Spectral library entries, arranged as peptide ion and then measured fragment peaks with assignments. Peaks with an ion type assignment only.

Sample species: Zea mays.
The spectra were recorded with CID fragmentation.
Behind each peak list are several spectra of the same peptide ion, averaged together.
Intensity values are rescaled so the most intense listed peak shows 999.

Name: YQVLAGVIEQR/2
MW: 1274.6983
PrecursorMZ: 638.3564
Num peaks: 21
264.130 52 a2
275.098 77 b2-NH3
292.124 496 b2
303.172 59 y2
373.179 57 b3-H2O
374.166 41 b3-NH3
391.190 341 b3
412.248 36 internal QVLA
432.213 73 y3
504.273 99 b4
545.295 194 y4
547.810 67 y10-H2O++
575.309 65 b5
644.362 125 y5
701.383 805 y6
731.397 42 b7
772.419 999 y7
885.502 967 y8
984.569 844 y9
1095.603 60 y10-NH3
1112.626 37 y10
How sure: confident

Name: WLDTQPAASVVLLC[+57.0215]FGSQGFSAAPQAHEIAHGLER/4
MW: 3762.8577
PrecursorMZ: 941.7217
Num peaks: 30
365.123 123 internal C[+57.0215]FG
516.235 113 b4
525.298 119 internal PAASVV
644.296 779 b5
679.343 260 y12++
714.861 291 y13++
737.351 248 y21+++
790.696 209 y22+++
793.897 345 y15++
795.438 99 y7
812.385 209 b7
883.419 304 b8
895.937 999 y17++
937.458 142 p-NH3++++
952.445 189 b9-H2O
959.976 179 y18++
960.462 132 y18++ iso1
970.446 138 b9
1003.483 416 y19++
1022.978 91 y20-H2O++
1031.994 634 y20++
1040.858 311 y30+++
1041.176 343 y30+++ iso1
1069.514 270 b10
1105.526 448 y21++
1168.583 287 b11
1185.542 577 y22++
1242.084 188 y23++
1281.672 193 b12
1428.708 58 y13
How sure: confident

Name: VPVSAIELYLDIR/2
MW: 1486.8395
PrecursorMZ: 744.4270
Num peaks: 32
197.126 55 b2
288.198 390 y2
296.194 112 b3
355.193 221 internal PVSA
365.218 81 b4-H2O
383.225 105 b4
401.198 48 internal SAIE
403.226 126 y3
426.266 59 a5
436.248 177 b5-H2O
454.259 240 b5
468.271 158 internal PVSAI
516.306 116 y4
539.345 107 a6
567.341 267 b6
597.315 155 internal PVSAIE
679.369 449 y5
685.878 66 y12-H2O++
694.884 999 y12++
735.405 90 p-H2O++
792.451 495 y6
809.456 98 b8
903.482 76 y7-H2O
921.491 793 y7
972.531 52 b9
1034.577 584 y8
1105.611 271 y9
1192.642 623 y10
1200.637 57 b11
1291.707 259 y11
1388.763 39 y12
1389.766 45 y12 iso1
How sure: confident

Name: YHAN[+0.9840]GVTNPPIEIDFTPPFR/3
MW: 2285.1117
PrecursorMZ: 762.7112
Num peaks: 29
437.232 122 internal PPIE
478.209 107 b9++
516.284 537 y4
526.735 99 b10++
583.275 102 b11++
617.331 247 y5
639.285 77 b12-NH3++
643.274 149 b6
647.796 198 b12++
665.340 133 internal PPIEID
704.338 98 b13++
705.862 97 y12-H2O++
714.869 822 y12++
726.310 76 b7-H2O
744.322 146 b7
757.026 78 p-NH3+++
764.398 261 y6
830.368 73 a8
835.385 80 b15++
840.352 161 b8-H2O
858.361 999 b8
879.423 469 y7
885.908 119 b16++
955.416 61 b9
992.507 183 y8
1121.547 161 y9
1165.549 65 b11
1234.632 61 y10
1331.683 78 y11
How sure: confident

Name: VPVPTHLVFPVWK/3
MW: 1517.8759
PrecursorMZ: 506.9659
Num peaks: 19
316.158 79 y2-NH3
333.186 298 y2
336.160 152 internal PTH
449.243 211 internal PTHL
513.293 291 y8++
529.305 478 y4
532.279 179 internal PVPTH
563.815 135 y9++
612.341 999 y10++
645.364 117 internal PVPTHL
661.875 253 y11++
676.371 440 y5
710.399 135 y12++
744.431 146 b7
775.439 486 y6
888.521 369 y7
990.565 138 b9
1025.581 118 y8
1223.675 133 y10
How sure: confident

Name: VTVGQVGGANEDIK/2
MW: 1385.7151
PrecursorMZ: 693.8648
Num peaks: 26
282.177 99 b3-H2O
384.218 48 internal VGQV
386.199 80 internal TVGQ
457.269 30 a5
467.249 66 b5-H2O
468.239 69 b5-NH3
485.268 165 b5
507.243 64 y10-NH3++
566.319 89 b6-H2O
567.301 48 b6-NH3
584.331 255 b6
593.798 266 y12++
618.297 69 y5
644.321 195 y13++
684.856 52 p-H2O++
685.348 129 p-NH3++
685.858 139 p-NH3++ iso1
689.335 94 y6
746.354 216 y7
769.403 54 b9
803.378 999 y8
902.447 505 y9
1030.507 151 y10
1087.525 313 y11
1127.515 40 b12
1186.597 110 y12
How sure: confident